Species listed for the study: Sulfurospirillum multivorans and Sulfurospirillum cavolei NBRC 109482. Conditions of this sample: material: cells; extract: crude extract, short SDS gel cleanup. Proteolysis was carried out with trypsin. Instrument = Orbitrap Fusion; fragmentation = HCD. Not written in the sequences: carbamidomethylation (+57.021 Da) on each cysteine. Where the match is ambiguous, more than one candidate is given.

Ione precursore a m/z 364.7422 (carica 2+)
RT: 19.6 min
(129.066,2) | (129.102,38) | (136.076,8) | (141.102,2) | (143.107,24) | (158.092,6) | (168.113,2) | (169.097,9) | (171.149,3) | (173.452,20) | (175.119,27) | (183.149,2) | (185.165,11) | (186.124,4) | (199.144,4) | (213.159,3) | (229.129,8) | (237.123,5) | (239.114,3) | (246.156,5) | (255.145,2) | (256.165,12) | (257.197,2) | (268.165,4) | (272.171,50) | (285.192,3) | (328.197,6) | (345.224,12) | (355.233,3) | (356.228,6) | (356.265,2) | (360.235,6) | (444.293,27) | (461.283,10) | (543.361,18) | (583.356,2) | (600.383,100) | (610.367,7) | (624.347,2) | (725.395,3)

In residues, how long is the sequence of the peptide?
The peptide is 7 residues long.

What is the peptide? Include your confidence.
KGVVVAR
ID confidence: very strong, 99%
Also possible: none close

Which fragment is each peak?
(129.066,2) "unknown" | (129.102,38) "unknown" | (136.076,8) "unknown" | (141.102,2) "unknown" | (143.107,24) "unknown" | (158.092,6) "y1-17" | (168.113,2) "b2-18" | (169.097,9) "b2-17" | (171.149,3) "VV-28 internal" | (173.452,20) "unknown" | (175.119,27) "y1" | (183.149,2) "unknown" | (185.165,11) "unknown" | (186.124,4) "b2" | (199.144,4) "VV internal" | (213.159,3) "unknown" | (229.129,8) "y2-17" | (237.123,5) "unknown" | (239.114,3) "unknown" | (246.156,5) "y2" | (255.145,2) "unknown" | (256.165,12) "GVV internal" | (257.197,2) "a3" | (268.165,4) "b3-17" | (272.171,50) "unknown" | (285.192,3) "b3" | (328.197,6) "y3-17" | (345.224,12) "y3" | (355.233,3) "GVVV internal" | (356.228,6) "precursor-17^2" | (356.265,2) "unknown" | (360.235,6) "unknown" | (444.293,27) "y4" | (461.283,10) "unknown" | (543.361,18) "y5" | (583.356,2) "y6-17" | (600.383,100) "y6" | (610.367,7) "unknown" | (624.347,2) "unknown" | (725.395,3) "unknown"

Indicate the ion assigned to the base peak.
m/z 600.383 is assigned as y6, that is, the last 6 residues (GVVVAR), charge 1+.

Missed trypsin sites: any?
Missed cleavage count: 1; located after K1.

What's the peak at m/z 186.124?
The peak at m/z 186.124 is b2: the first 2 residues (KG), charge 1+.